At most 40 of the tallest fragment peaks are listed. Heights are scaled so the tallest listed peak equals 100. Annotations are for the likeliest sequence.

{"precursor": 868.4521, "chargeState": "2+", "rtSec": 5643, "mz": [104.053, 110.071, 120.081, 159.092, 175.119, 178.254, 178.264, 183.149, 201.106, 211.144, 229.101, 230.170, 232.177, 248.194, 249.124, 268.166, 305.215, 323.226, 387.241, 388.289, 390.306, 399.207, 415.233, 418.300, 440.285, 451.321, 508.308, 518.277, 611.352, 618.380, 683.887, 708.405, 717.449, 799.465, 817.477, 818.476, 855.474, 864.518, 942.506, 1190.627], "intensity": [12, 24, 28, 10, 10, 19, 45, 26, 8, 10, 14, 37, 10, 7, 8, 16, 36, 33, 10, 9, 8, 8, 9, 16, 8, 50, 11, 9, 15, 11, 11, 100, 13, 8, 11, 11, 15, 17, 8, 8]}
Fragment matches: 451.321 [y1] | 611.352 [y2] | 708.405 [y3] | 855.474 [y4] | 942.506 [y5] | 1190.627 [y7] | 229.101 [b2] | 399.207 [b4] | 201.106 [a2] | 268.166 [int PLG] | 415.233 [int PLGF] | 104.053 [immonium M] | 120.081 [immonium F] | 305.215 [intact tag]
Proposed peptides: {"MPLGFTFSFPC[Carbamidomethyl]K[TMTpro]": 0.99}
Monoisotopic mass: 1734.8798 Da; Bonds covered: 8 of 11

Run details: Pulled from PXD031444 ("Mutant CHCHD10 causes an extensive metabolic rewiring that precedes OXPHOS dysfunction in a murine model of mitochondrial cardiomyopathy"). The sample originates from Mus musculus. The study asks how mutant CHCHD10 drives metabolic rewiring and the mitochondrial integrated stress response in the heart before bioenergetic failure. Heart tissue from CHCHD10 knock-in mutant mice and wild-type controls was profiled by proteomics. Conditions of this sample: material: heart. Protease: trypsin. Run on Orbitrap Fusion Lumos, fragmented with HCD.